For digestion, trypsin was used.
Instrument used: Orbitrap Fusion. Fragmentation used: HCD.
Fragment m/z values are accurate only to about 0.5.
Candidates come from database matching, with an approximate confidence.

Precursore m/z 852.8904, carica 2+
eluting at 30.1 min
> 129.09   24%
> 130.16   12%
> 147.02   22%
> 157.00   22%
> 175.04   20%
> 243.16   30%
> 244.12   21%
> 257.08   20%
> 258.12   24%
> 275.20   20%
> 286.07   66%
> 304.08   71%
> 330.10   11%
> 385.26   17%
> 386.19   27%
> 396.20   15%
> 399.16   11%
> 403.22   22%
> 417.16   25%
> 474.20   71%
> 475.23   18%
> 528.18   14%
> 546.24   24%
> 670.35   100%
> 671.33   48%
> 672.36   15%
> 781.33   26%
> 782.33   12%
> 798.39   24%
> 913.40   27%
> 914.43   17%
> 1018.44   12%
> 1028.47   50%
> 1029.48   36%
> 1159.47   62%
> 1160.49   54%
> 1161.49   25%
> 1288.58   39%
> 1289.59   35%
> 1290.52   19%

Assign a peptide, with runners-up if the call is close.
- SSELEMDDQPVAQQK	very high

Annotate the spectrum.
129.09 y1-H2O | 147.02 a2 or y1 | 157.00 b2-H2O | 175.04 b2 | 257.08 y2-H2O | 258.12 y2-NH3 | 275.20 y2 | 286.07 b3-H2O | 304.08 b3 | 385.26 y3-H2O | 386.19 y3-NH3 | 399.16 b4-H2O | 403.22 y3 | 417.16 b4 | 474.20 y4 | 475.23 y4 M+1 | 528.18 b5-H2O | 546.24 b5 | 670.35 y6 | 671.33 y6 M+1 | 781.33 y7-NH3 | 782.33 y7-NH3 M+1 | 798.39 y7 | 913.40 y8 | 914.43 y8 M+1 | 1028.47 y9 | 1029.48 y9 M+1 | 1159.47 y10 | 1160.49 y10 M+1 | 1288.58 y11 | 1289.59 y11 M+1